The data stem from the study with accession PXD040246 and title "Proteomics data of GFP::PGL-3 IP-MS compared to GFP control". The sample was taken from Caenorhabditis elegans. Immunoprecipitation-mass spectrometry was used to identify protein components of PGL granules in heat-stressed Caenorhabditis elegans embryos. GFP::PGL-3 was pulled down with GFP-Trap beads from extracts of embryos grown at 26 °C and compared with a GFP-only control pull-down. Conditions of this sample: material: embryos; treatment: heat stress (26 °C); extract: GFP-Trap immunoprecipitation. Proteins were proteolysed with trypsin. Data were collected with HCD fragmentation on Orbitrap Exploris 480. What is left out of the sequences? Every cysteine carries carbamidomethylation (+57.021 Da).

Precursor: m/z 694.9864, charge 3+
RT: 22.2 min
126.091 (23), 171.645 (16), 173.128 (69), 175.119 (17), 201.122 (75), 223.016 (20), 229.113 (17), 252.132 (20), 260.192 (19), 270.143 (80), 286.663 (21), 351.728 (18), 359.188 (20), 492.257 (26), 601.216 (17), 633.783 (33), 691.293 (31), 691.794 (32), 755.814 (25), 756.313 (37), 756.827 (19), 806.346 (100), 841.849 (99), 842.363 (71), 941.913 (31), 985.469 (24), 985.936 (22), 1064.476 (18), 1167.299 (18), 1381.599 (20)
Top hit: LSSLATEDDSADEEKAM(ox)VR - high, 90%
Mods: oxidation on M17; Chemical formula: C83H139N23O37S; Precursor mass error: -2.4 ppm; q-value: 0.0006; Species: Caenorhabditis elegans; Residues the ladder does not order: L1-S2, S3-L4, D9-K15, A16-V18
Assigned peaks: 175.119 [y(1) +R]; 492.257 [y(4) +AM(ox)V]; 633.783 [y(11)^2]; 1381.599 [y(12) +D]; 691.293 [y(12)^2]; 755.814 [y(13)^2 +E]; 806.346 [y(14)^2 +T]; 841.849 [y(15)^2 +A]; 941.913 [y(17)^2 +SL]; 201.122 [b(2) +LS]; 270.143 [b(3)-H2O]; 173.128 [a(2)]; 359.188 [internal SSLA]; 691.794 [y(12)^2 M+1]; 756.313 [y(13)^2 M+1]